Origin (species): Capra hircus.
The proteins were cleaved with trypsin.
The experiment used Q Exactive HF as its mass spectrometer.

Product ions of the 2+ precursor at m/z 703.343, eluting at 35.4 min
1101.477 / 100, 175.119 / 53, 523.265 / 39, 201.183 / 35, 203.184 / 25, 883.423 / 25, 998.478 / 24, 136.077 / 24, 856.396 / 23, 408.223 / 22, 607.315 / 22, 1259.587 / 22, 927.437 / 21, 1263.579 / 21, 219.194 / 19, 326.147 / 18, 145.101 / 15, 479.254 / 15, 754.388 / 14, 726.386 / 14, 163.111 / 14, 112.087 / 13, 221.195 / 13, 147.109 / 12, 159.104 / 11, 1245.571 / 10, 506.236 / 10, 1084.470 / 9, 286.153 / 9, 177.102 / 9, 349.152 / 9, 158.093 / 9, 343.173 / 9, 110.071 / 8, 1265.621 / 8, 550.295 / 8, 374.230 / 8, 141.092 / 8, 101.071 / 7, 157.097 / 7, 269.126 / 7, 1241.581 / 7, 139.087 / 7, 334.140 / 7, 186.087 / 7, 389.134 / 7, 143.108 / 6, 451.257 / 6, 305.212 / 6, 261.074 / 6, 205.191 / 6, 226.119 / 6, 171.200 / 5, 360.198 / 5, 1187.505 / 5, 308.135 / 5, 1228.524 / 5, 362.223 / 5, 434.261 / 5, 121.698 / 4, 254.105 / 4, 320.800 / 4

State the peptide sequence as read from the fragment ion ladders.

The precursor has m/z 703.343 and charge 2+, which gives a neutral mass of 1404.671 Da.

y ions read from the C-terminal end; the starting point is water plus a proton (19.018):
y1 175.119: +156.101 = R
y3 360.198: +185.079 = a gap that may be A + N, or G + Q (this step gives no order)
y4 523.265: +163.067 = Y
y ion 856.396: +333.131 = a gap that may be F + W, or M(+15.99) + W (this step gives no order)
y ion 927.437: +71.041 = A
y ion 998.478: +71.041 = A
Mass difference, last y ion to MH+: 407.20 = C with the terminal +304.21

From a start of one proton (1.007), the b ions read from the N-terminal end:
b1 408.223: +407.216 = C with the terminal +304.21
b2 479.254: +71.031 = A
b3 550.295: +71.041 = A
b4 607.315: +57.020 = G
b5 754.388: +147.073 = F
b6 883.423: +129.035 = E

That gives (+304.21)-CAAGFEY(185.079 Da)R; these steps do not settle the rest.

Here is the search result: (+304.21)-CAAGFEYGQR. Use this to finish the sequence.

185.079: GQ, 185.080 by calculation
Total: 1404.676 Da calculated, 1404.671 Da from the precursor.

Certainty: 99%
Fragment matches: {"101.071": "imm Q", "112.087": "imm R-NH3", "136.077": "imm Y", "158.093": "y1-NH3", "175.119": "y1", "286.153": "y2-NH3", "305.212": "tag ion", "334.140": "int. GFE", "343.173": "y3-NH3", "349.152": "int. YGQ", "360.198": "y3", "408.223": "b1", "451.257": "a2", "479.254": "b2", "506.236": "y4-NH3", "523.265": "y4", "550.295": "b3", "607.315": "b4", "754.388": "b5", "856.396": "y7", "883.423": "b6", "927.437": "y8", "998.478": "y9"}